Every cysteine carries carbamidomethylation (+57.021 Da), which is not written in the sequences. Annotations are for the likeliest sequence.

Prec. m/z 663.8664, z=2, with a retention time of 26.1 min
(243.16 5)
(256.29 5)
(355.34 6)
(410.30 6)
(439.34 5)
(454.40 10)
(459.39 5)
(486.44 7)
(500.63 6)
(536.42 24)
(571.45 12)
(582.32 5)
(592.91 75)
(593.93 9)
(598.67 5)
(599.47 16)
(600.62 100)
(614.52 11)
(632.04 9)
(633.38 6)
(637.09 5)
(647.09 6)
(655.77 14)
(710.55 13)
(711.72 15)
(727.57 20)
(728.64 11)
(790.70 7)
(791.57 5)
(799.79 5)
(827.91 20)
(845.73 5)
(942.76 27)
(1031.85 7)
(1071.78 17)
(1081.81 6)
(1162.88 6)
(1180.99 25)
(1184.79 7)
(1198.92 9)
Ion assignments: y5 at 600.62, y6 +Q at 728.64, y8 +DV at 942.76, y9 +E at 1071.78, y9++ at 536.42, y10 +I at 1184.79, y10++ at 592.91, b3 +AAI at 256.29, b5 +ED at 500.63, b6 +V at 599.47, b7 +Q at 727.57, b10 +PEK at 1081.81, b11 +V at 1180.99, y4-NH3 at 486.44, b7-NH3 at 710.55, b11-H2O at 1162.88
Peptide call: AAIEDVQPEKVK (99%)
Mods: none
Monoisotopic mass: 1325.7191 Da
Explained intensity: 66%
Bonds covered: 8 of 11
Residues whose order the peaks leave open: P8-K10

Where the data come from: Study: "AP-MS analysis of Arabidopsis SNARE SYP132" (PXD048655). Derived from Arabidopsis thaliana. enzyme=trypsin. Instrument used: LTQ Orbitrap Elite. Fragmentation used: CID. MS2 resolution: low (0.5 m/z tolerance).